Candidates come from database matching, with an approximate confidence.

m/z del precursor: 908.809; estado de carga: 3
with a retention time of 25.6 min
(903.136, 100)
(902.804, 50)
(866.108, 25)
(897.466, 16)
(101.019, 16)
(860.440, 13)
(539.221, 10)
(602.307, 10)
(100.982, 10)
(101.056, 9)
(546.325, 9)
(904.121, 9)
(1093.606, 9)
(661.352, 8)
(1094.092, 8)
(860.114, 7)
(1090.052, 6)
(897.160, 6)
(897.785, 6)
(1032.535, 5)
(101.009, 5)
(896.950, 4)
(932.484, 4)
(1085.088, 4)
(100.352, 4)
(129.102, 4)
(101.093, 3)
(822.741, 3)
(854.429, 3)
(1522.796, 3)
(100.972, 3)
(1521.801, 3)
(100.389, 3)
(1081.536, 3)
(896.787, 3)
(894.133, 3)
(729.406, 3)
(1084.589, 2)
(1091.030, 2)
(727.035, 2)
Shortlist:
1. SQAHDSILRVLSVDRDRDDNATLK, tentative, 60%
Precursor neutral mass: 2723.405 Da
What each peak is:
(903.136, 100) (p-17^3+)
(902.804, 50) (p-18^3+)
(866.108, 25) (n/a)
(897.466, 16) (n/a)
(101.019, 16) (n/a)
(860.440, 13) (n/a)
(539.221, 10) (b(5))
(602.307, 10) (y(10)^2+)
(100.982, 10) (n/a)
(101.056, 9) (n/a)
(546.325, 9) (y(5))
(904.121, 9) (n/a)
(1093.606, 9) (y(19)^2+)
(661.352, 8) (y(6))
(1094.092, 8) (n/a)
(860.114, 7) (n/a)
(1090.052, 6) (b(19)^2+)
(897.160, 6) (n/a)
(897.785, 6) (n/a)
(1032.535, 5) (b(18)^2+)
(101.009, 5) (n/a)
(896.950, 4) (n/a)
(932.484, 4) (y(8))
(1085.088, 4) (y(19)-17^2+)
(100.352, 4) (n/a)
(129.102, 4) (y(1)-18)
(101.093, 3) (n/a)
(822.741, 3) (n/a)
(854.429, 3) (n/a)
(1522.796, 3) (b(14) 13C)
(100.972, 3) (n/a)
(1521.801, 3) (b(14))
(100.389, 3) (n/a)
(1081.536, 3) (b(19)-17^2+)
(896.787, 3) (n/a)
(894.133, 3) (n/a)
(729.406, 3) (n/a)
(1084.589, 2) (y(19)-18^2+)
(1091.030, 2) (n/a)
(727.035, 2) (n/a)

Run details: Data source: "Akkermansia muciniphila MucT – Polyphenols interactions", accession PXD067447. Source species: Akkermansia muciniphila ATCC BAA-835. Recorded for this sample: strain: MucT (ATCC BAA-835); material: cells; medium: basal medium; treatment: vehicle control; time: 12 h. Digestion: trypsin. Acquired on Orbitrap Exploris 480 with HCD.